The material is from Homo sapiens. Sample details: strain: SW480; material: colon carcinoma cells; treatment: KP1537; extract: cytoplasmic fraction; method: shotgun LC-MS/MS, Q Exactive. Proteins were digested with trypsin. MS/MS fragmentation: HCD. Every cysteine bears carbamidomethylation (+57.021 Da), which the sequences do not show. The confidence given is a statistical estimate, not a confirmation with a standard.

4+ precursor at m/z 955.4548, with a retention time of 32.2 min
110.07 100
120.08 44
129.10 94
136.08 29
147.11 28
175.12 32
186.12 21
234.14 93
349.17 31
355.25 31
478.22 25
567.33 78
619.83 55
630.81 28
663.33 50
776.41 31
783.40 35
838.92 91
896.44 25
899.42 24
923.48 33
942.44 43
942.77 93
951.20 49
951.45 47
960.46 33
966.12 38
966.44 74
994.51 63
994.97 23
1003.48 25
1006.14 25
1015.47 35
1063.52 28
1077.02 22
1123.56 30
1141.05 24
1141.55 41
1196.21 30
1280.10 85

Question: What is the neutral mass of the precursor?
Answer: Using (m/z − 1.00728) × 4, the mass is 3817.790 Da.

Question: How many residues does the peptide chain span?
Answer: Residue count: 33.

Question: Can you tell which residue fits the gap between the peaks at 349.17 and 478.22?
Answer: Here the gap is 129.05, a match for glutamate (E) with its residue mass of 129.04.

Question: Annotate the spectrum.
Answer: 147.11 -> y1 +K | 234.14 -> y2 +S | 349.17 -> y3 +D | 478.22 -> y4 +E | 663.33 -> y6 +GK | 776.41 -> y7 +L | 923.48 -> y8 +F | 994.51 -> y9 +A | 1123.56 -> y10 +E | 630.81 -> y11^2 +H | 355.25 -> b3 +VVR | 567.33 -> b5 +PD | 783.40 -> b7 +SE | 619.83 -> b11^2 | 838.92 -> b15^2 | 1003.48 -> b18^2 +NQS | 1077.02 -> b19^2 +F | 1141.05 -> b20^2 +Q | 1280.10 -> b22^2 +YD | 899.42 -> b23^3 +H | 966.12 -> b25^3 +EA | 129.10 -> y1-H2O | 951.45 -> b17-NH3^2 | 994.97 -> b18-NH3^2 | 951.20 -> precursor-NH3^4 | 186.12 -> int GK | 110.07 -> imm(H) | 120.08 -> imm(F) | 136.08 -> imm(Y) | 1141.55 -> b20^2 M+1

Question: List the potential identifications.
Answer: VVRPDSELGERPPEDNQSFQYDHEAFLGKEDSK (very high)